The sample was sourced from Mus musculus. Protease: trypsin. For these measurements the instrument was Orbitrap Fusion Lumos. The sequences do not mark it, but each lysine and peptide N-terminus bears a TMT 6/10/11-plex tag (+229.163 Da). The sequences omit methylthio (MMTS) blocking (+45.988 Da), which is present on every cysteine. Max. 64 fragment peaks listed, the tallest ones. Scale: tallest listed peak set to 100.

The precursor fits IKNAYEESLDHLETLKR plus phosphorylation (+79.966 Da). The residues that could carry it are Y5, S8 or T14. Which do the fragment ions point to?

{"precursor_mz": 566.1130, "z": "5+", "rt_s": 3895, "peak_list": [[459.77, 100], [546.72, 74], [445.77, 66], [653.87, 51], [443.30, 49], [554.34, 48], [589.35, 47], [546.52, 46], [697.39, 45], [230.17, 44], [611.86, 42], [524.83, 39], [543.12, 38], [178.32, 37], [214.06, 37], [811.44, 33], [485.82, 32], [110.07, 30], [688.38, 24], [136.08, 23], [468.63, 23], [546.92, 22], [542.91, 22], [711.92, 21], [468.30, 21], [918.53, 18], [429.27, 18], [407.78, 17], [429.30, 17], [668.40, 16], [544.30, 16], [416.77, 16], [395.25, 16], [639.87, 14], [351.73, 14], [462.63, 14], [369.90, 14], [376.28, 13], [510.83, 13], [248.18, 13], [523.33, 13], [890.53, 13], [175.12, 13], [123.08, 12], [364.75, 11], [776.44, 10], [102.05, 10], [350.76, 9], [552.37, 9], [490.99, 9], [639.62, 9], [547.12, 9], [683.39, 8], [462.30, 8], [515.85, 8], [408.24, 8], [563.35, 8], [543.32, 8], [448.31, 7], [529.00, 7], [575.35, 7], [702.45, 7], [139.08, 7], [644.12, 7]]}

The modification is assigned to T14: IKNAYEESLDHLET[Phospho]LKR. The observation of b8^2 at 697.39 and b10^2 at 811.44 is consistent with T14 and inconsistent with S8. With the modification on T14 there is a fit to b6^2 at 589.35, b7^2 at 653.87 and b8^2 at 697.39; with it on Y5 there is not.

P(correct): 0.99
Identified fragments: 546.72: parent-H3PO4^5+i; 653.87: b7^2; 443.30: b4^2; 554.34: y7-H3PO4^2; 589.35: b6^2; 546.52: parent-H3PO4^5; 697.39: b8^2; 230.17: tag ion; 611.86: y8-H3PO4^2; 524.83: b5^2; 811.44: b10^2; 485.82: y6-H3PO4^2; 110.07: immonium H; 688.38: b8-H2O^2; 136.08: immonium Y; 546.92: parent-H3PO4^5+2i; 711.92: y10-H3PO4^2; 429.27: y5-H3PO4^2; 407.78: b3^2; 668.40: y9-H3PO4^2; 175.12: y1; 364.75: y4-H3PO4^2; 776.44: y11-H3PO4^2; 102.05: immonium E; 350.76: b2^2; 547.12: parent-H3PO4^5+3i